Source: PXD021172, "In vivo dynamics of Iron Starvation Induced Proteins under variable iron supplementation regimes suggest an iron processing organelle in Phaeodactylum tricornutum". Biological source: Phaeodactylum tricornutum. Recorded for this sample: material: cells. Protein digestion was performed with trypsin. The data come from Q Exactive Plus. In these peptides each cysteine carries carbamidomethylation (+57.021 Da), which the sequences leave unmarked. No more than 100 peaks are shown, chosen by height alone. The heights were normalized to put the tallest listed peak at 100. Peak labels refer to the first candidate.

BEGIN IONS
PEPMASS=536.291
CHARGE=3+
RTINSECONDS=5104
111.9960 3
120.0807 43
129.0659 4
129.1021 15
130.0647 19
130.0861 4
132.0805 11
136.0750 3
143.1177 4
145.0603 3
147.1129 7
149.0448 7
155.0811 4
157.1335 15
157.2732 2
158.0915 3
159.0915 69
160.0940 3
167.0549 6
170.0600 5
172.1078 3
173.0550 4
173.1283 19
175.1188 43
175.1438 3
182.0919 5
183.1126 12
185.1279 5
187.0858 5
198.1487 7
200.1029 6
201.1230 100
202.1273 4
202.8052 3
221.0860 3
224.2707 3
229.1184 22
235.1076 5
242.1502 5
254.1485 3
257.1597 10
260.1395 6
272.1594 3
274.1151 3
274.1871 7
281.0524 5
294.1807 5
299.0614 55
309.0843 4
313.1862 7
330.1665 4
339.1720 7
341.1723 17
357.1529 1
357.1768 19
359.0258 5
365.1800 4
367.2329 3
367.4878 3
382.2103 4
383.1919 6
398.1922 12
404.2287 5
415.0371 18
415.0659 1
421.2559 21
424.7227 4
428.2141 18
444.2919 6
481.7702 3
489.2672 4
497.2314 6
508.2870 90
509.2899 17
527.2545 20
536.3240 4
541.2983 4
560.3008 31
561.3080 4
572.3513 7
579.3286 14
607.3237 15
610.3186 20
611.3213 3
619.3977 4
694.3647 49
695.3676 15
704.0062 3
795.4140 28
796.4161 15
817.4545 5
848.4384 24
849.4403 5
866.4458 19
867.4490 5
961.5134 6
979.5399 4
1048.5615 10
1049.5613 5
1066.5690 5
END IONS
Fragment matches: 175.1188 y1 +R, 274.1871 y2 +V, 421.2559 y3 +F, 508.2870 y4 +S, 694.3647 y5 +W, 795.4140 y6 +T, 866.4458 y7 +A, 979.5399 y8 +L, 1066.5690 y9 +S, 229.1184 b2 +DL, 357.1768 b3 +Q, 428.2141 b4 +A, 541.2983 b5 +L, 158.0915 y1-NH3, 257.1597 y2-NH3, 404.2287 y3-NH3, 848.4384 y7-H2O, 424.7227 y7-H2O^2+, 1048.5615 y9-H2O, 610.3186 b6-H2O, 201.1230 a2, 157.1335 int AL-CO, 172.1078 int QA-CO, 185.1279 int AL, 200.1029 int QA, 235.1076 int SF, 242.1502 int LQ, 254.1485 int ALS-H2O, 272.1594 int ALS, 313.1862 int LQA, 120.0807 Imm-F, 159.0915 Imm-W, 160.0940 Imm-W M+1, 202.1273 a2 M+1, 509.2899 y4 M+1, 611.3213 b6-H2O M+1, 695.3676 y5 M+1, 796.4161 y6 M+1, 849.4403 y7-H2O M+1, 867.4490 y7 M+1, 1049.5613 y9-H2O M+1
Call: DLQALSLATWSFVR (0.99)
PTMs: none; Share of listed intensity explained: 62%; Cleavages seen: 12 of 13; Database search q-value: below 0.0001; Protein: Uncharacterized protein (PHATRDRAFT_26635, B7FV45); Residues: 206-219; Species: Phaeodactylum tricornutum; Observed mass: 1605.851 Da; Stretches of unproven order: D1-L2